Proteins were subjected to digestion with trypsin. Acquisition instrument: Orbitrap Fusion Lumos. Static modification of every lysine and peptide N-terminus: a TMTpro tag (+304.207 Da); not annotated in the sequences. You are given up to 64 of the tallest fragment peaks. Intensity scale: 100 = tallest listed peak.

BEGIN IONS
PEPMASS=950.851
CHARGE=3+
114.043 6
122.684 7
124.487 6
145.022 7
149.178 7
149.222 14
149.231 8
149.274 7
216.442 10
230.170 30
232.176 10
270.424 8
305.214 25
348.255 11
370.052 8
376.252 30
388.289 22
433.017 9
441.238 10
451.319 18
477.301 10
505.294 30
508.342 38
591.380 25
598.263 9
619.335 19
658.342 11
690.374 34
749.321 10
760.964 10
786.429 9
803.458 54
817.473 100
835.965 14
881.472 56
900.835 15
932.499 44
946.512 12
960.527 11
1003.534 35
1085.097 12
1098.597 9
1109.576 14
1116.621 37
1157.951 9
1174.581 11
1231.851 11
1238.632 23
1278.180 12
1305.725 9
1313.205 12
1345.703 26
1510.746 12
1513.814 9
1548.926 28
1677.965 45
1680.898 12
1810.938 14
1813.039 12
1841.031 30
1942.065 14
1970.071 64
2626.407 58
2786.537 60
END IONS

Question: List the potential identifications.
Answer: AENAIEALKEYEPEM[Oxidation]GK
Estimated probability: 95%

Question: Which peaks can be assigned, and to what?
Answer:
- 817.473: y5-CH4SO
- 1970.071: b12
- 881.472: y5
- 803.458: b5
- 1677.965: b10
- 932.499: b6
- 508.342: y2
- 1116.621: b8
- 1003.534: b7
- 690.374: b4
- 1841.031: b11
- 376.252: b1
- 505.294: b2
- 1548.926: b9
- 305.214: tag ion
- 591.380: y3-CH4SO
- 619.335: b3
- 451.319: y1
- 1942.065: a12
- 1109.576: y7-CH4SO
- 1813.039: a11
- 946.512: y6-CH4SO
- 348.255: a1
- 477.301: a2
- 441.238: y5 2+
- 1098.597: b14 2+
- 786.429: b5-NH3

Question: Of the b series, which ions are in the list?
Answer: b1, b2, b3, b4, b5, b6, b7, b8, b9, b10, b11, b12 and b14.